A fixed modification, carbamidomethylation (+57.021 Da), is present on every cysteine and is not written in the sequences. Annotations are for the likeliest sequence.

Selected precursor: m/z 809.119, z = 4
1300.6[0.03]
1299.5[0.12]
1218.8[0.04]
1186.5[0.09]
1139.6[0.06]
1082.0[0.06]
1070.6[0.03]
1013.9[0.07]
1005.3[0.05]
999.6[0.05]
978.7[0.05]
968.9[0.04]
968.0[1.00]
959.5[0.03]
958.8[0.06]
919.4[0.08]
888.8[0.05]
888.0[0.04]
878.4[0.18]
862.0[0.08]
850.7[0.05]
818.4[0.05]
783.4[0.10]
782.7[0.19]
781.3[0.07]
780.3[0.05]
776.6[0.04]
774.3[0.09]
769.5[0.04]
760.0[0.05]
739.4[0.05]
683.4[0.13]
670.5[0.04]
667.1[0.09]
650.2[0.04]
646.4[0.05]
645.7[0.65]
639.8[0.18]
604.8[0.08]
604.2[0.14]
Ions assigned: y9 (1070.6); y10++ +H (604.2); y13++ +QAA (739.4); y15++ +AS (818.4); y16++ +S (862.0); y17++ +D (919.4); y18++ +P (968.0); y18+++ (645.7); y19+++ +L (683.4); y20++ +D (1082.0); y21++ +D (1139.6); y23++ +SA (1218.8); b11 (1186.5); b12 +L (1299.5); b19++ (978.7); b7-H2O (780.3); b7-NH3 (781.3); y11++ or y18-H2O+++ (639.8); b12 isotope (1300.6)
Best match: EEALQNISADDLPDSASQAAHPQDSAFSYR
Chance of being right: 99%
Elemental formula: C136H205N39O53
Theoretical neutral mass: 3232.4545 Da
Explained intensity: 68%
Cleavages seen: 12 of 29
Protein match: GTPase-activating protein and VPS9 domain-containing protein 1 (Gapvd1, Q6PAR5)
Residues: 1069-1098
Order not shown by the fragments: E1-I7, S8-A9, A16-S17, Q18-A19, P22-R30

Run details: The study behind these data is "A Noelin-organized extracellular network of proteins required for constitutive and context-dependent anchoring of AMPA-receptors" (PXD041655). Species in the dataset: Mus musculus and Rattus norvegicus. Sample details: method: Orbitrap Elite, nanoLC-MS/MS, CID top-10, positive; genotype: Noelin-1/2/3 triple knockout; treatment: affinity purification with anti-GluA1-4 antibody mix. The sample was digested using trypsin. Fragmented by CID. Fragments were measured at unit resolution, so match them within 0.5 m/z.